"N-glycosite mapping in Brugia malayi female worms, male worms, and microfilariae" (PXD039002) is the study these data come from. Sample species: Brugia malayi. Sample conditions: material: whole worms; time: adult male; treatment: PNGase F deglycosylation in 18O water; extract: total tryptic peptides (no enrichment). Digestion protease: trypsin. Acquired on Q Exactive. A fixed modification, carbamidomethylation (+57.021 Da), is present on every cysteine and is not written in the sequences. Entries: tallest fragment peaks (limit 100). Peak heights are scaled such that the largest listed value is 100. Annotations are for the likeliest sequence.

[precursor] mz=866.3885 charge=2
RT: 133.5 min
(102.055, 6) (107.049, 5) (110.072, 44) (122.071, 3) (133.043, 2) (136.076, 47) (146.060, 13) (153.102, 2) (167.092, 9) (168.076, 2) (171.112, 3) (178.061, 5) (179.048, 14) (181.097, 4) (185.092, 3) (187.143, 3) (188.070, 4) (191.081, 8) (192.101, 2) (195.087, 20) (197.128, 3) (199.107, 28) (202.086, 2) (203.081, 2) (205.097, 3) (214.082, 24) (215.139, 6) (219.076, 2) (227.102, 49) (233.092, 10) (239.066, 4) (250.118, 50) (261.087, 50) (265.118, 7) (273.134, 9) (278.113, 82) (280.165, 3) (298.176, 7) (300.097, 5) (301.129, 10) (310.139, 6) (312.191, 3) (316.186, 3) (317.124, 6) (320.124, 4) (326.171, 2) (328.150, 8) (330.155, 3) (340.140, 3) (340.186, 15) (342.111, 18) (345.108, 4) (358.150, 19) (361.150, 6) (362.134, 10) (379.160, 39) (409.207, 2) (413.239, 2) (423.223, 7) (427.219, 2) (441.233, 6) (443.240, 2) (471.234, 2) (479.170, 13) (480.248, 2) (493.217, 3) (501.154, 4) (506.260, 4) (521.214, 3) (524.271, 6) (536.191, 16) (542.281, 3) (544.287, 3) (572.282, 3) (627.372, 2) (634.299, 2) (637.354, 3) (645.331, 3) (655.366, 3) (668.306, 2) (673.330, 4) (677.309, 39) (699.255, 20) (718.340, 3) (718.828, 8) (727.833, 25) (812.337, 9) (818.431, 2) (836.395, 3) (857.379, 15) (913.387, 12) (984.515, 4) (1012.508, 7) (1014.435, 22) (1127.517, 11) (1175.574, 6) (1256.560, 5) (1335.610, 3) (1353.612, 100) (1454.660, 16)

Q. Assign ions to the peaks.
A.
  102.06 immonium E
  110.07 immonium H
  133.04 immonium C(cam)
  136.08 immonium Y
  167.09 int(GH-CO)
  171.11 int(TP-CO)
  179.05 y(1)
  181.10 int(TP-H2O)
  187.14 int(IT-CO)
  195.09 int(GH)
  197.13 int(IT-H2O)
  199.11 int(TP)
  215.14 int(IT)
  227.10 int(PE)
  250.12 a(2)
  261.09 b(2)-NH3
  265.12 int(YT)
  273.13 int(HY-CO)
  278.11 b(2)
  298.18 int(ITT-H2O)
  301.13 int(HY)
  310.14 int(TPE-H2O)
  316.19 int(ITT)
  328.15 int(TPE)
  340.19 int(PEI)
  342.11 y(2)
  358.15 int(YGH)
  361.15 b(3)-H2O
  362.13 b(3)-NH3
  379.16 b(3)
  441.23 int(TPEI)
  471.23 int(LYGH)
  479.17 y(3)
  521.21 int(YGHY)
  536.19 y(4)
  542.28 int(PEITT)
  655.37 int(PEITTL)
  668.31 y(11)-H2O 2+
  677.31 y(11) 2+
  699.26 y(5)
  718.34 b(6)
  718.83 y(12)-H2O 2+
  727.83 y(12) 2+
  812.34 y(6)
  857.38 p-H2O 2+
  913.39 y(7)
  1014.44 y(8)
  1127.52 y(9)
  1256.56 y(10)
  1335.61 y(11)-H2O
  1353.61 y(11)
  1454.66 y(12)

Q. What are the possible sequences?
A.
* NYTPEITTLYGHYC, high